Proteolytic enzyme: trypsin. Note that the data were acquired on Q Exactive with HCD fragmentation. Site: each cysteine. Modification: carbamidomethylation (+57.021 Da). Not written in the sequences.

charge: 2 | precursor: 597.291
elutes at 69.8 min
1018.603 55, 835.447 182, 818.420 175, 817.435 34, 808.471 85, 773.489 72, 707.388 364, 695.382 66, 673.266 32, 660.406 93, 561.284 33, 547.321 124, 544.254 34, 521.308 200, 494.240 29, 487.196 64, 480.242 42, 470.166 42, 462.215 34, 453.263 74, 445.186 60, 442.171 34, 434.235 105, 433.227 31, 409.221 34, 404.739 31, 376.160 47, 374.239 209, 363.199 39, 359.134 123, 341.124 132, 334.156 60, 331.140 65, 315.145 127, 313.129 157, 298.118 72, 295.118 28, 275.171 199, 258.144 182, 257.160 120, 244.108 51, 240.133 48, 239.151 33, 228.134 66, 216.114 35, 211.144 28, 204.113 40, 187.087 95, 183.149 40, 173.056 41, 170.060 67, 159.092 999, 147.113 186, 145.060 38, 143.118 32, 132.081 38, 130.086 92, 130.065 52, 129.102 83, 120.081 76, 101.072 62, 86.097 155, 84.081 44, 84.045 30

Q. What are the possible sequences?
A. N(deam)GWQWFVQK
Posterior probability: 0.99
Alternatives: none found

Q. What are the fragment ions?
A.
159.092 → imm W
707.388 → y5
374.239 → y3
521.308 → y4
275.171 → y2
147.113 → y1
258.144 → y2-NH3
835.447 → y6
818.420 → y6-NH3
341.124 → b3-H2O
315.145 → int. WQ
359.134 → b3
257.160 → y2-H2O
130.086 → y1-NH3
129.102 → y1-H2O
120.081 → imm F
228.134 → int. VQ
331.140 → a3
487.196 → b4
101.072 → imm Q
334.156 → int. WF
244.108 → int. GW
84.081 → imm K-NH3
470.166 → b4-NH3
173.056 → b2
145.060 → a2
216.114 → int. GW-CO
462.215 → int. QWF
561.284 → int. QWFV
673.266 → b5
433.227 → int. WFV
84.045 → imm Q-NH3

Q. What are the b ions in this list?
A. b2, b3, b4 and b5.

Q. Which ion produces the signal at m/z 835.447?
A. m/z 835.447 is assigned as y6, that is, the last 6 residues (QWFVQK), charge 1+.

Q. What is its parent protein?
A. NADH dehydrogenase [ubiquinone] iron-sulfur protein 4, mitochondrial (PSYICH_LOCUS11124, A0A9P0D3W8), residues 147 to 155.